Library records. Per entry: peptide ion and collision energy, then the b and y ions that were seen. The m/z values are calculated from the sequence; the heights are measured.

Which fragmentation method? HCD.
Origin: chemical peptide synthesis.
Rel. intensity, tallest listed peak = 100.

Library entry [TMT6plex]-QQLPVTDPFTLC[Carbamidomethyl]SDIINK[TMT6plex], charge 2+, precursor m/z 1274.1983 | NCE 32
358.2288 23 b1
376.2757 19 y1
486.2874 60 b2
490.3187 26 y2
599.3714 100 b3
603.4027 16 y3
696.4242 2 b4
716.4868 19 y4
795.4926 16 b5
831.5137 5 y5
896.5403 9 b6
918.5458 7 y6
975.0162 5 y15++
1011.5672 67 b7
1078.5764 9 y7
1191.6605 5 y8
1255.6884 2 b9
1292.7081 5 y9
1469.8202 2 b11
1536.8293 23 y11
1752.9039 2 y13

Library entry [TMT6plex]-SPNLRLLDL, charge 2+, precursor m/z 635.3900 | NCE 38
132.1019 4 y1
247.1288 7 y2
317.2022 29 b1
360.2129 1 y3
399.2452 27 b5++
455.7872 6 b6++
477.2926 9 y8++
512.3292 17 b7++
528.2979 20 b3
569.8427 100 b8++
629.3981 2 y5
641.3820 8 b4
742.4822 1 y6
856.5251 1 y7
953.5778 25 y8

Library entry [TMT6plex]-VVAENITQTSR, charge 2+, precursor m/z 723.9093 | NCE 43
175.1190 49 y1
262.1510 16 y2
329.2386 100 b1
363.1987 10 y3
428.3070 49 b2
491.2572 9 y4
499.3441 34 b3
510.2594 2 y9++
592.3049 10 y5
628.3867 43 b4
705.3890 5 y6
742.4297 65 b5
819.4319 16 y7
855.5137 9 b6
948.4745 6 y8
956.5614 4 b7
1019.5116 13 y9
1118.5801 20 y10

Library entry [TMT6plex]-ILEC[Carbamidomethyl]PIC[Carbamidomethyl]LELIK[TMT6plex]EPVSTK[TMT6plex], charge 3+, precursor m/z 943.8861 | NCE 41
343.2543 98 b1
376.2757 35 y1
456.3383 53 b2
477.3234 23 y2
564.3555 53 y3
585.3809 77 b3
623.8922 15 y7++
663.4238 9 y4
680.4342 7 y8++
736.9763 9 y9++
745.4116 73 b4
760.4766 100 y5
801.4976 3 y10++
842.4644 9 b5
858.0396 3 y11++
889.5192 22 y6
938.0549 4 y12++
955.5484 25 b6
971.0695 7 b12++
1035.5908 7 b13++
1043.1233 5 y14++
1115.5791 17 b7
1123.1387 2 y15++
1133.6514 1 b15++
1187.6599 1 y16++
1228.6631 7 b8
1244.2020 2 y17++
1246.7771 12 y7
1357.7057 17 b9
1359.8612 5 y8
1470.7898 7 b10
1472.9452 2 y9
1583.8738 3 b11
1601.9878 2 y10
1875.1025 1 y12

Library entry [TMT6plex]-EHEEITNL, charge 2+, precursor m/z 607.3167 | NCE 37
132.1019 1 y1
246.1448 6 y2
347.1925 2 y3
359.2128 7 b1
377.6821 100 b4++
434.2241 16 b5++
484.7480 4 b6++
496.2717 20 b2
541.7694 2 b7++
625.3143 17 b3
754.3569 43 b4
867.4410 9 b5
968.4886 2 b6

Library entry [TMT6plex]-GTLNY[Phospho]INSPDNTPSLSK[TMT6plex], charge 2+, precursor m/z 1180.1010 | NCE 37
287.1917 16 b1
376.2757 45 y1
388.2393 37 b2
463.3078 54 y2
501.3234 30 b3
576.3918 17 y3
615.3663 53 b4
663.4238 8 y4
760.4766 100 y5
858.3960 38 b5
861.5243 15 y6
971.4800 19 b6
975.5672 26 y7
1085.5229 20 b7
1090.5941 4 y8
1172.5551 11 b8
1187.6470 30 y9
1274.6790 10 y10
1384.6348 9 b10
1388.7219 11 y11
1498.6776 4 b11
1501.8059 5 y12
1599.7253 1 b12

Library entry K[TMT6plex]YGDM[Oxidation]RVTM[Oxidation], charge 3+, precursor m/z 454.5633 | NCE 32
166.0532 100 y1
267.1009 31 y2
347.1921 8 b4++
498.7603 36 b6++
521.3285 42 b2
522.2704 15 y4
548.2946 14 b7++
578.3500 17 b3
598.8184 20 b8++
669.3058 27 y5
693.3769 57 b4
784.3328 12 y6
841.3542 31 y7

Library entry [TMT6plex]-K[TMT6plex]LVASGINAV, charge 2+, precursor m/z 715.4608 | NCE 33
118.0863 1 y1
189.1234 4 y2
303.1663 6 y3
479.3285 10 b5++
507.8392 47 b6++
564.3813 47 b7++
587.4281 3 b1
621.4027 100 b8++
656.9213 52 b9++
700.5121 2 b2
799.5806 4 b3
870.6177 3 b4
957.6497 2 b5
1014.6712 5 b6
1127.7552 5 b7
1241.7982 1 b8

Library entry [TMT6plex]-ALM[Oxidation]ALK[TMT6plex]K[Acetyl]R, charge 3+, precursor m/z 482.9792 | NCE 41
175.1190 100 y1
301.2073 75 b1
345.2245 9 y2
408.2869 9 y4++
414.2914 65 b2
443.8054 36 y5++
551.8566 7 b6++
561.3268 15 b3
632.3639 15 b4
815.5665 10 y4
886.6036 11 y5

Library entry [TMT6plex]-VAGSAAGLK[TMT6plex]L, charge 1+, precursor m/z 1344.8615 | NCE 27
329.2386 6 b1
400.2757 5 b2
489.3598 30 y2
602.4438 12 y3
615.3663 14 b5
659.4653 42 y4
686.4034 26 b6
730.5024 23 y5
743.4249 14 b7
801.5396 14 y6
856.5090 40 b8
888.5716 10 y7
945.5930 27 y8
1016.6302 50 y9
1213.7668 100 b9